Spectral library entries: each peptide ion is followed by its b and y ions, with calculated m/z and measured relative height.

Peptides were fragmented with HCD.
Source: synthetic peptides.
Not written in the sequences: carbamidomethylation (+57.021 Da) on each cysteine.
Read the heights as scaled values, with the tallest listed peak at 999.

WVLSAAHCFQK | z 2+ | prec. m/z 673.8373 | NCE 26
> (147.113,195) = y1
> (286.155,484) = b2
> (431.205,147) = y7²⁺
> (531.263,999) = y9²⁺
> (580.798,140) = y10²⁺
> (582.270,218) = y4
> (719.329,211) = y5
> (790.366,231) = y6
> (861.404,295) = y7
> (948.436,457) = y8
> (1061.520,929) = y9

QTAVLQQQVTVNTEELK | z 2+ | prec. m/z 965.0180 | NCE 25
> (147.113,190) = y1
> (230.114,361) = b2
> (260.197,216) = y2
> (301.151,399) = b3
> (389.239,248) = y3
> (400.219,725) = b4
> (513.303,411) = b5
> (518.282,116) = y4
> (619.330,233) = y5
> (641.362,282) = b6
> (708.870,91) = y12²⁺
> (733.373,945) = y6
> (765.412,262) = y13²⁺
> (769.420,252) = b7
> (814.946,186) = y14²⁺
> (832.441,402) = y7
> (850.465,204) = y15²⁺
> (897.479,224) = b8
> (933.489,999) = y8
> (996.547,273) = b9
> (1032.557,737) = y9
> (1160.616,739) = y10
> (1196.663,130) = b11
> (1288.674,847) = y11
> (1310.706,86) = b12
> (1416.733,967) = y12
> (1529.817,896) = y13
> (1628.885,284) = y14

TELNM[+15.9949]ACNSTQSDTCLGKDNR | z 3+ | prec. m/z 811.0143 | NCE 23
> (231.098,640) = b2
> (289.162,287) = y2
> (344.182,187) = b3
> (404.189,72) = y3
> (458.225,113) = b4
> (482.237,78) = y8²⁺
> (583.267,149) = y10²⁺
> (589.305,107) = y5
> (605.260,135) = b5
> (647.296,80) = y11²⁺
> (676.297,65) = b6
> (697.820,92) = y12²⁺
> (702.389,45) = y6
> (741.336,220) = y13²⁺
> (798.358,324) = y14²⁺
> (878.373,768) = y15²⁺
> (913.891,999) = y16²⁺
> (963.468,45) = y8
> (987.409,532) = y17²⁺
> (1044.431,739) = y18²⁺
> (1071.940,32) = b19²⁺
> (1078.495,46) = y9
> (1100.973,501) = y19²⁺
> (1165.494,92) = y20²⁺
> (1165.527,92) = y10